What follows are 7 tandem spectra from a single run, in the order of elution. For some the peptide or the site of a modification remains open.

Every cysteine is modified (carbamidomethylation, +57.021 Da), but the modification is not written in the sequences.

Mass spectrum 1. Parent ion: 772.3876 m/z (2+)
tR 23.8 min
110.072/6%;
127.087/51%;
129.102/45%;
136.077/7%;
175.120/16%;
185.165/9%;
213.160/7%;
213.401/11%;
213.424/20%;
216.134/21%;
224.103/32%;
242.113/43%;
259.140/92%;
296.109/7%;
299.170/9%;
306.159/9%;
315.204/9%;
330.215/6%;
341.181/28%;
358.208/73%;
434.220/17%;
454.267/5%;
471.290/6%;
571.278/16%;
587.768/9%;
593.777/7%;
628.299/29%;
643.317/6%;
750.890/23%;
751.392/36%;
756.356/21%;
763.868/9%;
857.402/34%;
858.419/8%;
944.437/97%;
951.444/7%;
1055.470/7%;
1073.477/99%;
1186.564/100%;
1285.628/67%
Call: SK[Carbamyl]VLESTQGHQMR
Probability: 0.85
Not ruled out: [Carbamyl]-SKVLESTQGHQMR, 0.05
Too few site-determining ions to place the modification firmly.
Modifications: carbamylation on K2
Calculated mass: 1542.7573 Da
Measured neutral mass: 1542.761 Da
Marked peaks for the first candidate: 110.072: immonium H; 175.120: y1+; 185.165: VL-CO internal; 213.160: VL internal; 242.113: b2-NH3+; 259.140: b2+; 306.159: y2+; 330.215: a3+; 341.181: b3-NH3+; 358.208: b3+; 434.220: y3+; 454.267: b4-NH3+; 471.290: b4+; 571.278: y4+; 593.777: y10++; 628.299: y5+; 643.317: y11++; 756.356: y6+; 763.868: prec-NH3++; 857.402: y7+; 944.437: y8+; 1055.470: y9-H2O+; 1073.477: y9+; 1186.564: y10+; 1285.628: y11+

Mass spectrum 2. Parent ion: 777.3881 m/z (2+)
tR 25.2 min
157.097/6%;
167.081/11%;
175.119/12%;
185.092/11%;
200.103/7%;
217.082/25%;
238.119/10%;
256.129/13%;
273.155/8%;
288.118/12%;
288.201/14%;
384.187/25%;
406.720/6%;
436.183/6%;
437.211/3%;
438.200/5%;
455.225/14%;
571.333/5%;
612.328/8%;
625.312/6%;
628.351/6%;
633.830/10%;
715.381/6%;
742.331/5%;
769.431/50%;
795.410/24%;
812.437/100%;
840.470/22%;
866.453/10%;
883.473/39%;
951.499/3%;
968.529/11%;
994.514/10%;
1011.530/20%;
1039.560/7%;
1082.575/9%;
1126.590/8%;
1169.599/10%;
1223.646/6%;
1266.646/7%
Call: TDAPSAQAPSGPQK[Carbamyl]R
Probability: 0.85
Modifications: carbamylation on K14
Calculated mass: 1552.7594 Da
Measured neutral mass: 1552.762 Da
Marked peaks: 157.097: PS-CO internal; 167.081: PS-H2O internal; 175.119: y1+; 185.092: PS internal; 200.103: AQ internal; 217.082: b2+; 238.119: APS-H2O internal; 256.129: APS internal; 288.118: b3+; 384.187: PSAQ internal; 406.720: y7++; 455.225: PSAQA internal; 571.333: y4+; 625.312: y12-NH3++; 628.351: y5+; 633.830: y12++; 715.381: y6+; 742.331: b8+; 795.410: y7-NH3+; 812.437: y7+; 866.453: y8-NH3+; 883.473: y8+; 994.514: y9-NH3+; 1011.530: y9+; 1082.575: y10+; 1169.599: y11+; 1266.646: y12+

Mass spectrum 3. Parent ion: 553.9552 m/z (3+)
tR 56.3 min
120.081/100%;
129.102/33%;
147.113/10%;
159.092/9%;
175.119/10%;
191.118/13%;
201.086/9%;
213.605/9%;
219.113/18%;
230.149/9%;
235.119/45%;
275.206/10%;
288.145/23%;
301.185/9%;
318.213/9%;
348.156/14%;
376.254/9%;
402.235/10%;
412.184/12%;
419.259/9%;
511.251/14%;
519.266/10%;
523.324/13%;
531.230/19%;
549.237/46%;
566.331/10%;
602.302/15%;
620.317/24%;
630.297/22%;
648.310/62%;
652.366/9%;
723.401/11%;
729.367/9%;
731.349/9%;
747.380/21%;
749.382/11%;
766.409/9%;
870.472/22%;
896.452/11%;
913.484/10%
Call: HPAENVVFAEFTK[Carbamyl]K
Probability: 0.90
Modifications: carbamylation on K13
Calculated mass: 1658.8417 Da
Measured neutral mass: 1658.844 Da
Marked peaks: 120.081: immonium F; 129.102: y1-H2O+; 147.113: y1+; 191.118: FA-CO internal; 201.086: AE internal; 219.113: FA internal; 235.119: b2+; 288.145: b3-H2O+; 301.185: y2-NH3+; 318.213: y2+; 348.156: FAE internal; 402.235: y3-NH3+; 412.184: PAEN internal; 419.259: y3+; 511.251: PAENV internal; 531.230: b5-H2O+; 549.237: b5+; 566.331: y4+; 620.317: a6+; 630.297: b6-H2O+; 648.310: b6+; 729.367: b7-H2O+; 747.380: b7+; 749.382: y6-NH3+; 766.409: y6+; 896.452: y7-NH3+; 913.484: y7+

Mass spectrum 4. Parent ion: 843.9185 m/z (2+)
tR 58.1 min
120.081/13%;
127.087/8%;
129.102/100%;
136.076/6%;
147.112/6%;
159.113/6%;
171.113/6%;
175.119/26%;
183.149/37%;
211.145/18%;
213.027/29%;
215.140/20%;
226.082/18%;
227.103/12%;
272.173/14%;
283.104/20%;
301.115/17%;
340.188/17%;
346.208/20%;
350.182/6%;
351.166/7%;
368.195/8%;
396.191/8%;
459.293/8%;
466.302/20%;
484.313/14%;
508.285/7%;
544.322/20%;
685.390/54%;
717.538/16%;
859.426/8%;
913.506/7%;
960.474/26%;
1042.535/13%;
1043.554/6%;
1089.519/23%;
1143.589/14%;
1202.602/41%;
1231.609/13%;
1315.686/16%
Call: ENGLETEDIPEIAQK selected as M+1
Probability: 0.99
Modifications: none
Calculated mass: 1684.8156 Da
Measured neutral mass: 1685.822 Da (M+1 peak)
Marked peaks: 129.102: y1-H2O+; 147.112: y1+; 226.082: b2-H2O+; 283.104: b3-H2O+; 301.115: b3+; 340.188: IPE internal; 346.208: y3+; 396.191: b4-H2O+; 459.293: y4+; 685.390: y6+; 913.506: y8+; 1042.535: y9+; 1143.589: y10+

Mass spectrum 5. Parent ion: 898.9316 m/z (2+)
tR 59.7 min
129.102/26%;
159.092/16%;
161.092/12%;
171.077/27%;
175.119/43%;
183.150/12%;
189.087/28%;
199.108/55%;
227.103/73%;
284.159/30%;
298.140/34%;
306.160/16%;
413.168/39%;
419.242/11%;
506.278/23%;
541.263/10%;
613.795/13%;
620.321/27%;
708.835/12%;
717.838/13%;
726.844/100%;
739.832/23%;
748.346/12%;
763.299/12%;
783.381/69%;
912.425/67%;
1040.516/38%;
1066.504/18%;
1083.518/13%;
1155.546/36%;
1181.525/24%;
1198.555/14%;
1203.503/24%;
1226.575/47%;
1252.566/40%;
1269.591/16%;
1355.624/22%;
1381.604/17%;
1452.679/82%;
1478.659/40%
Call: unidentified
Measured neutral mass: 1795.849 Da

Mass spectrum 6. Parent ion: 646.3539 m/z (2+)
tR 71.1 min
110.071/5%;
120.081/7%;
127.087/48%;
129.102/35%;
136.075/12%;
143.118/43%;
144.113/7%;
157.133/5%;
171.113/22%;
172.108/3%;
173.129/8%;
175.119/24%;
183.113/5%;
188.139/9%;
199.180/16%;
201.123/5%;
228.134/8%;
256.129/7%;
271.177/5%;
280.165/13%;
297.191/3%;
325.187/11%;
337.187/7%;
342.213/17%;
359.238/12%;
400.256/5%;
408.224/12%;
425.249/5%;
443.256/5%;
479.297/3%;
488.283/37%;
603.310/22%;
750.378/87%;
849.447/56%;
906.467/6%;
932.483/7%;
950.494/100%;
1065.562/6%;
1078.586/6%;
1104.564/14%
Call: GLK[Carbamyl]TVFDEAIR
Probability: 0.90
Modifications: carbamylation on K3
Calculated mass: 1290.6932 Da
Measured neutral mass: 1290.693 Da
Marked peaks: 120.081: immonium F; 143.118: a2+; 171.113: b2+; 173.129: TV-CO internal; 175.119: y1+; 183.113: TV-H2O internal; 201.123: TV internal; 271.177: y2-NH3+; 325.187: b3-NH3+; 342.213: b3+; 359.238: y3+; 425.249: b4-H2O+; 443.256: b4+; 488.283: y4+; 603.310: y5+; 750.378: y6+; 849.447: y7+; 932.483: y8-H2O+; 950.494: y8+; 1104.564: y9-NH3+

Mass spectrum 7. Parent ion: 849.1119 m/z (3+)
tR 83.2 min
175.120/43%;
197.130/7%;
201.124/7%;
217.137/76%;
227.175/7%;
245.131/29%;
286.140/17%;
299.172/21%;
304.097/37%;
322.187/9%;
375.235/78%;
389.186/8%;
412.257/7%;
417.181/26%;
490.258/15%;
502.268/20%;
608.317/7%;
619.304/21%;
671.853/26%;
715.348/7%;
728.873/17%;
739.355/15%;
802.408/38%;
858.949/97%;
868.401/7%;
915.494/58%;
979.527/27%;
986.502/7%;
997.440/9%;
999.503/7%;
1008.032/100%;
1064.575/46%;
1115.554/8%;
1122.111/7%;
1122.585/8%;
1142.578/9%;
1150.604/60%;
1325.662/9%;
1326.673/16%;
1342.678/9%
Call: LMGDLGQILFNPIELRDEDSIR selected as M+1
Probability: 0.99
Modifications: none
Calculated mass: 2543.3054 Da
Measured neutral mass: 2544.314 Da (M+1 peak)
Marked peaks: 175.120: y1+; 201.124: SI internal; 217.137: a2+; 227.175: IL internal; 245.131: b2+; 286.140: GDL internal; 299.172: LGQ internal; 304.097: MGD internal; 375.235: y3+; 389.186: a4+; 412.257: LGQI internal; 417.181: b4+; 490.258: y4+; 502.268: y8++; 619.304: y5+; 671.853: y11++; 715.348: b7+; 728.873: y12++; 802.408: y13++; 858.949: y14++; 915.494: y15++; 979.527: y16++; 986.502: y8-NH3+; 1008.032: y17++; 1064.575: y18++; 1150.604: y20++; 1325.662: y11-NH3+; 1326.673: y11-NH3+ isotope

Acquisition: Sample organism: Dreissena polymorpha. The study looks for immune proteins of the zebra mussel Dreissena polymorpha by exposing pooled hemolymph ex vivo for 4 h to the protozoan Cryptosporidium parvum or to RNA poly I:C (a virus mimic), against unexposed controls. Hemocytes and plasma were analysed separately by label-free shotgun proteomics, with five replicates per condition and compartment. Proteolysis: trypsin. Mass spectrometer used: Q Exactive HF.